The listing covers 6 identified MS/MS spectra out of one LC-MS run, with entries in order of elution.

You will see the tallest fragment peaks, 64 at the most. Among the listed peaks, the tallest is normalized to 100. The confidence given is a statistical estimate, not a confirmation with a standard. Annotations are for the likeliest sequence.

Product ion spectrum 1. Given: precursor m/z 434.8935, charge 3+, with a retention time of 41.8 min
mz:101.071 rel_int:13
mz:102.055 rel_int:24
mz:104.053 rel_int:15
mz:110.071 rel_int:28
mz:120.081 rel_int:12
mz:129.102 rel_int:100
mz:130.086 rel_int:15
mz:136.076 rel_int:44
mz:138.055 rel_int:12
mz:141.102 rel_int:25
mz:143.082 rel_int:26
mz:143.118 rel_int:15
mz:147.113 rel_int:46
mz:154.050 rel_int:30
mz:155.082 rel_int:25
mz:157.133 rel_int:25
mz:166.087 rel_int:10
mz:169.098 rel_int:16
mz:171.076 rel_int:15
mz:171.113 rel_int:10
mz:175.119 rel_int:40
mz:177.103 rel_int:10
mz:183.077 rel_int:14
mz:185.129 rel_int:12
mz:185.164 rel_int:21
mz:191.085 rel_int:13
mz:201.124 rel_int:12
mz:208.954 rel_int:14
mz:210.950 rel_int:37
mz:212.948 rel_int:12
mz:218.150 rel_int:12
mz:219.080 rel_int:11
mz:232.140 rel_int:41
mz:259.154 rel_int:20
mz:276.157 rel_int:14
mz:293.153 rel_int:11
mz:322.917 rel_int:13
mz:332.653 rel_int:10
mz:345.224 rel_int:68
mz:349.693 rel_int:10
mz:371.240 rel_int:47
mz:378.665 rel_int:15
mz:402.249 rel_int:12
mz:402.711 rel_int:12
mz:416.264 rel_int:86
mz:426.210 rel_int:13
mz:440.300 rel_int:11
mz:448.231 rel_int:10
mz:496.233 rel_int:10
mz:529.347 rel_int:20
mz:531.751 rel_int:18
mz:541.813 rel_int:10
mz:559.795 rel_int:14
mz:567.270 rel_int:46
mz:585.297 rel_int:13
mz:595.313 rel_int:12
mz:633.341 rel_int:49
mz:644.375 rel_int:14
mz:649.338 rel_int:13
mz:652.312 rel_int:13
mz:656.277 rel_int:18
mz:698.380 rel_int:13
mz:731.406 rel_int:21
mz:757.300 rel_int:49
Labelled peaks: 175.119 (y1), 232.140 (y2), 345.224 (y3), 416.264 (y4), 529.347 (y5), 644.375 (y6), 731.406 (y7), 183.077 (b2-NH3), 757.300 (b7-NH3), 378.665 (b7-H2O++), 101.071 (a1), 102.055 (E immonium)
Peptide candidates:
1. QAEDKSDIAIGR | very strong, 99%
Calculated monoisotopic mass: 1301.6575 Da; Backbone bonds with an ion: 7 of 11

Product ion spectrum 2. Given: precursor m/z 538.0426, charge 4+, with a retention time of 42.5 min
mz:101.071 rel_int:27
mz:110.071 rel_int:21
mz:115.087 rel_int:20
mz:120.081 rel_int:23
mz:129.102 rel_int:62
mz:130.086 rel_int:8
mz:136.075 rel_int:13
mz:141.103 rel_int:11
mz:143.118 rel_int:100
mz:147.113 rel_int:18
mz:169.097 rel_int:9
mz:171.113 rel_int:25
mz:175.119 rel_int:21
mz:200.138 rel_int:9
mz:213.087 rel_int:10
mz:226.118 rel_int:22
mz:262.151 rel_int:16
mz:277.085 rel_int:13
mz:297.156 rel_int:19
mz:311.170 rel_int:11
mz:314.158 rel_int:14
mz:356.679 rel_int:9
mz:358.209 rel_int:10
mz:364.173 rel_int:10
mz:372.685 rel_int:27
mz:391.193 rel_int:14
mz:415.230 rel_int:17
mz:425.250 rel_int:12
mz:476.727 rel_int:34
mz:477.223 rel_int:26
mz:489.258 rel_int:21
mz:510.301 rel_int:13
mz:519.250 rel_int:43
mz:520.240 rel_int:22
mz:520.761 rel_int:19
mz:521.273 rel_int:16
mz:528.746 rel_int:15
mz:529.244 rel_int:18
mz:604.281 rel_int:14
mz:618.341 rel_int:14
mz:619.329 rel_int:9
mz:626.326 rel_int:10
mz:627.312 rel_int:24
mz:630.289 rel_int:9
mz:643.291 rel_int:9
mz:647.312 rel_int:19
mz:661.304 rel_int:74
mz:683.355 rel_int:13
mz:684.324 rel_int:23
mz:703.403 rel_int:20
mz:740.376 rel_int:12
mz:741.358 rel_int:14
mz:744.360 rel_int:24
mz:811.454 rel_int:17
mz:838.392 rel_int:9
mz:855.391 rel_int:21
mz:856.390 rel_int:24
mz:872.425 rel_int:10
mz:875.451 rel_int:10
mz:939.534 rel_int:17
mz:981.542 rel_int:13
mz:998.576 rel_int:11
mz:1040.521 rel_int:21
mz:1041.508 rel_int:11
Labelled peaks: 175.119 (y1), 262.151 (y2), 391.193 (y3), 519.250 (y4), 647.312 (y5), 744.360 (y6), 372.685 (y6++), 872.425 (y8), 1040.521 (y10), 520.761 (y10++), 171.113 (b2), 981.542 (b10), 703.403 (b15++), 630.289 (y5-NH3), 364.173 (y6-NH3++), 855.391 (y8-NH3), 143.118 (a2), 226.118 (internal-PAG), 297.156 (internal-APQ), 101.071 (Q immonium), 856.390 (y8-NH3 iso1)
Peptide candidates:
1. GLQGRPLTSAKPAGAPQQESR | very strong, 99%
Calculated monoisotopic mass: 2148.1400 Da; Backbone bonds with an ion: 10 of 20

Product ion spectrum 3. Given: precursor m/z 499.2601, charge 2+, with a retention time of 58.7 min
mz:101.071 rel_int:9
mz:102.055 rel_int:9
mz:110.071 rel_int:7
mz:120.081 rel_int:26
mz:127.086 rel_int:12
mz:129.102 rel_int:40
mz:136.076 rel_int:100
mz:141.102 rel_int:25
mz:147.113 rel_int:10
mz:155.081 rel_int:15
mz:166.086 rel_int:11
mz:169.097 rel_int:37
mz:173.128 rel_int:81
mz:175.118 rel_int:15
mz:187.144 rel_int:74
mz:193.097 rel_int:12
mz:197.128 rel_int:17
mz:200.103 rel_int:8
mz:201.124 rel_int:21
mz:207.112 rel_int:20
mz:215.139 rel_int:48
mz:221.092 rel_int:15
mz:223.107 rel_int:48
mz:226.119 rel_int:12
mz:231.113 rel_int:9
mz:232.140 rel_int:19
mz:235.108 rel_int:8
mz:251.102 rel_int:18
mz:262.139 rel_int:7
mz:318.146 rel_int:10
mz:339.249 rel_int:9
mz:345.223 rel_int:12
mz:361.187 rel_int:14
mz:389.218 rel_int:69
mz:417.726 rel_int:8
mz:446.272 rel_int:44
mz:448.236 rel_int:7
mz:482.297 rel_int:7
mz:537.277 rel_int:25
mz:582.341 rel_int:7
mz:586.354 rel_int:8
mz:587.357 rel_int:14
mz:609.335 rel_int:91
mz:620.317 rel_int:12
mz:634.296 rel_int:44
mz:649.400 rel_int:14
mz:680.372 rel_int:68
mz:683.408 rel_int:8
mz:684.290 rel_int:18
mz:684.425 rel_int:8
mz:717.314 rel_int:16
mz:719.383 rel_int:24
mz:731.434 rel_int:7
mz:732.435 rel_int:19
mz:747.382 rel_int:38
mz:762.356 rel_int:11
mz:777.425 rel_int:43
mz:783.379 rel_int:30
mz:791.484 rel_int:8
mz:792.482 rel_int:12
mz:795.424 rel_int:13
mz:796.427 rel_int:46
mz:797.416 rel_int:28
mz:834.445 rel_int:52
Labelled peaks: 175.118 (y1), 232.140 (y2), 345.223 (y3), 446.272 (y4), 609.335 (y5), 680.372 (y6), 777.425 (y7), 389.218 (y7++), 834.445 (y8), 417.726 (y8++), 221.092 (b2), 318.146 (b3), 193.097 (a2), 226.119 (internal-GPA), 136.076 (Y immonium)
Peptide candidates:
1. YGPAYTIGR | very strong, 99%
Calculated monoisotopic mass: 996.5029 Da; Backbone bonds with an ion: 8 of 8

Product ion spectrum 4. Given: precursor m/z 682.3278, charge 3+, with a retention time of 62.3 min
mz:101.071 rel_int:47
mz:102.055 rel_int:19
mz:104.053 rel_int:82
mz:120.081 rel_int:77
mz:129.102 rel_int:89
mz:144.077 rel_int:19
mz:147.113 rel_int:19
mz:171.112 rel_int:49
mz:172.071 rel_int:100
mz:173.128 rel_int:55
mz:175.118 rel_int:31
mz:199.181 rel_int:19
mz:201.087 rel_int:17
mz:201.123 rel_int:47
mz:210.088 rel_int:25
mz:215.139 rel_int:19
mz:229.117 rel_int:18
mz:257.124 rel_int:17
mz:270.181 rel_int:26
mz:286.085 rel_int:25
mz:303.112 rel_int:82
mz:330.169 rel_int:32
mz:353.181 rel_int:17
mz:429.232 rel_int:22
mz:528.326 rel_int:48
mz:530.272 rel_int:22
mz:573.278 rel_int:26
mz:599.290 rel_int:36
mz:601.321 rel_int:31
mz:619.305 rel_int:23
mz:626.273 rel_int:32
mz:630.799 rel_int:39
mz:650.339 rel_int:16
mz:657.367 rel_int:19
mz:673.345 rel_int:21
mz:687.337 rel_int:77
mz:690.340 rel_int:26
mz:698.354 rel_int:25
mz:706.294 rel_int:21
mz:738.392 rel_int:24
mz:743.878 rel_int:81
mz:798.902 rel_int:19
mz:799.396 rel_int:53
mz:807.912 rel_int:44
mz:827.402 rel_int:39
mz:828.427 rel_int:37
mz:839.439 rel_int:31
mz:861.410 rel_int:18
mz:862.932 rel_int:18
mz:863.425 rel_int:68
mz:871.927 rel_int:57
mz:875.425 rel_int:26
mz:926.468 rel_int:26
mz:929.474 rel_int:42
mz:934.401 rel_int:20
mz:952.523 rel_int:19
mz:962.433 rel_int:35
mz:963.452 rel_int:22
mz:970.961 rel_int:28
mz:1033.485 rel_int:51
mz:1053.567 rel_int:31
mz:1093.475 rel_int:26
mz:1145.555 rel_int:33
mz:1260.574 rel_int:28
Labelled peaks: 147.113 (y1), 528.326 (y4), 657.367 (y5), 828.427 (y7), 929.474 (y8), 1145.555 (y10), 573.278 (y10++), 1260.574 (y11), 630.799 (y11++), 687.337 (y12++), 743.878 (y13++), 807.912 (y14++), 871.927 (y15++), 172.071 (b2), 303.112 (b3), 129.102 (y1-H2O), 798.902 (y14-H2O++), 799.396 (y14-NH3++), 862.932 (y15-H2O++), 863.425 (y15-NH3++), 286.085 (b3-NH3), 144.077 (a2), 201.123 (internal-LD-CO), 229.117 (internal-LD), 257.124 (internal-QQ), 429.232 (internal-LLDS), 101.071 (Q immonium), 102.055 (E immonium), 104.053 (M immonium)
Peptide candidates:
1. NGMQQLLDSETGNEPQRK | very strong, 99%
Calculated monoisotopic mass: 2043.9644 Da; Backbone bonds with an ion: 12 of 17

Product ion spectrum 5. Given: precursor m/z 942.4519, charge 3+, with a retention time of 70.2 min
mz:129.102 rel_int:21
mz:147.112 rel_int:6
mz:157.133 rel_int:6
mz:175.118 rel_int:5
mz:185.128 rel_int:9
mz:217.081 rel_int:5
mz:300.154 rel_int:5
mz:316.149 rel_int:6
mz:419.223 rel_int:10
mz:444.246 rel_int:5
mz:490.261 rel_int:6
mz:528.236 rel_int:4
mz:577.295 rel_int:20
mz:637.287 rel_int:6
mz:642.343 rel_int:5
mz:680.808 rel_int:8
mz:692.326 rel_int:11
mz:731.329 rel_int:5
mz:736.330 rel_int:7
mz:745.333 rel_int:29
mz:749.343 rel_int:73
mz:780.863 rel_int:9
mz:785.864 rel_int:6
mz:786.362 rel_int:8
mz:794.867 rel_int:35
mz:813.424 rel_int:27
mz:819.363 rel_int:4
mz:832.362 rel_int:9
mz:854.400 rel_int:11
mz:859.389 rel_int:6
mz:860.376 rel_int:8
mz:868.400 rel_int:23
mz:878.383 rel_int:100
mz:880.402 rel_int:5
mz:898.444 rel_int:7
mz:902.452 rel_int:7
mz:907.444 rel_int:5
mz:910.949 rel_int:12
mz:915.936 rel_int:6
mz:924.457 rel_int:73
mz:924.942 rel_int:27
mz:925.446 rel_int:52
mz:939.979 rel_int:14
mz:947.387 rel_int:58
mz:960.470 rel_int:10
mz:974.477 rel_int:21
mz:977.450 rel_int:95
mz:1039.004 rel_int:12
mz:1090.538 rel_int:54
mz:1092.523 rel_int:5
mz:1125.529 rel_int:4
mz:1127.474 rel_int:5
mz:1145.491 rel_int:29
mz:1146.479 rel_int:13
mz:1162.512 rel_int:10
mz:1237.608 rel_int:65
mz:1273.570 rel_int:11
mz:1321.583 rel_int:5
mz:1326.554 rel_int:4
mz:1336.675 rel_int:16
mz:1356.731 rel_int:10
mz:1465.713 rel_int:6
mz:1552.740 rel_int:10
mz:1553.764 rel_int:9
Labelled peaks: 147.112 (y1), 419.223 (y5), 490.261 (y6), 577.295 (y7), 692.326 (y8), 749.343 (y9), 878.383 (y10), 977.450 (y11), 1090.538 (y12), 1237.608 (y13), 1336.675 (y14), 1465.713 (y15), 1552.740 (y16), 939.979 (y19++), 185.128 (b2), 300.154 (b3), 832.362 (b7), 947.387 (b8), 1145.491 (b10), 1273.570 (b11), 637.287 (b11++), 680.808 (b12++), 745.333 (b13++), 794.867 (b14++), 868.400 (b15++), 924.942 (b16++), 974.477 (b17++), 1039.004 (b18++), 129.102 (y1-H2O), 731.329 (y9-H2O), 860.376 (y10-H2O), 1127.474 (b10-H2O), 736.330 (b13-H2O++), 785.864 (b14-H2O++), 786.362 (b14-NH3++), 859.389 (b15-H2O++), 915.936 (b16-H2O++), 157.133 (a2), 217.081 (internal-SE), 316.149 (internal-SEV), 444.246 (internal-KSEV), 642.343 (internal-PTKSEV), 925.446 (b16++ iso1)
Peptide candidates:
1. LADC[Carbamidomethyl]SERDPTKSEVFLVEGDSAGGSAK | very strong, 99%
Calculated monoisotopic mass: 2824.3185 Da; Backbone bonds with an ion: 18 of 26

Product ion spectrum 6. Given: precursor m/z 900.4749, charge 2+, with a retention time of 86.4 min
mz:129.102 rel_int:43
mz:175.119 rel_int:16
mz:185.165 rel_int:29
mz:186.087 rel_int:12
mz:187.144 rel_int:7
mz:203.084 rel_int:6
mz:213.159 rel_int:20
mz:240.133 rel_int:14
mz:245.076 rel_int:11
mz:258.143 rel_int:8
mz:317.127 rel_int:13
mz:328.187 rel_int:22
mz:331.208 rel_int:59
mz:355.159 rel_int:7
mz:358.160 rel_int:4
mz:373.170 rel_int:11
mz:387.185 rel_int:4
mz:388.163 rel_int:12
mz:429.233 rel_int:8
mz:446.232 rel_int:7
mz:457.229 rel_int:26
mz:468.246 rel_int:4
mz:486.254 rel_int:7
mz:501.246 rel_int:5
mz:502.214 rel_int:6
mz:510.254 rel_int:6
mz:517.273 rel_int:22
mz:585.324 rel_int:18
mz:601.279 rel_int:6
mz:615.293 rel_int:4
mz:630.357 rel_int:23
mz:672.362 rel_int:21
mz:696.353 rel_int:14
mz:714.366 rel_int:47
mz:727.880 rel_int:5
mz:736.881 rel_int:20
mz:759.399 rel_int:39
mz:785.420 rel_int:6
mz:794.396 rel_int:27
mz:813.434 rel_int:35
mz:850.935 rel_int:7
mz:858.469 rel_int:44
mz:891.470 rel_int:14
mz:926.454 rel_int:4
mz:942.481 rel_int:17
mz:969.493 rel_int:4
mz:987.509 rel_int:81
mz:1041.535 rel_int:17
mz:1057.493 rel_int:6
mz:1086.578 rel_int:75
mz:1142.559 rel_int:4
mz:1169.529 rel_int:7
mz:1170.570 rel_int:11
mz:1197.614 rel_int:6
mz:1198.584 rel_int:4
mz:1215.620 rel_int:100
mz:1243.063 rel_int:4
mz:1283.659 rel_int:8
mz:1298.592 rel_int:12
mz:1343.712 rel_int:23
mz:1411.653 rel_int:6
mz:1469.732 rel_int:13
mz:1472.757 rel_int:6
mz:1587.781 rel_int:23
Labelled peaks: 175.119 (y1), 331.208 (y3), 446.232 (y4), 517.273 (y5), 630.357 (y6), 759.399 (y7), 858.469 (y8), 987.509 (y9), 1086.578 (y10), 1215.620 (y11), 1343.712 (y12), 672.362 (y12++), 1472.757 (y13), 736.881 (y13++), 1587.781 (y14), 794.396 (y14++), 850.935 (y15++), 213.159 (b2), 328.187 (b3), 457.229 (b4), 585.324 (b5), 714.366 (b6), 813.434 (b7), 942.481 (b8), 1469.732 (b13), 969.493 (y9-H2O), 1197.614 (y11-H2O), 1198.584 (y11-NH3), 727.880 (y13-H2O++), 696.353 (b6-H2O), 185.165 (a2), 429.233 (a4), 891.470 (prec-H2O++), 240.133 (internal-EK-H2O), 245.076 (internal-DE), 258.143 (internal-EK), 355.159 (internal-DEK-H2O), 358.160 (internal-IDE), 373.170 (internal-DEK), 387.185 (internal-EKE), 486.254 (internal-IDEK), 502.214 (internal-DEKE)
Peptide candidates:
1. VIDEKEVEVEIADGVR | very strong, 99%
Calculated monoisotopic mass: 1798.9313 Da; Backbone bonds with an ion: 14 of 15

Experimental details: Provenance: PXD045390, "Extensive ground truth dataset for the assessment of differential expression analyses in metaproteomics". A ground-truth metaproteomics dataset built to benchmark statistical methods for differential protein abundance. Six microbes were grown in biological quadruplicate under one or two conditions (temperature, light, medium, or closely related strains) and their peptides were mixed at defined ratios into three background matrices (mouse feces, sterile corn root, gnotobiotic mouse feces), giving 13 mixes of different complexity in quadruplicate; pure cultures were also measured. FASP (pure cultures, matrix 1) or S-Trap (matrices 2, 3) lysis and tryptic digestion, C18 desalting; peptides mixed at defined ratios; 1 µg on 75 cm C18 nanoLC, 140 min gradient, Orbitrap Exploris 480 DDA top15. Enzymatic digestion was performed using trypsin. Tandem mass spectra were obtained on Orbitrap Exploris 480 by means of HCD fragmentation.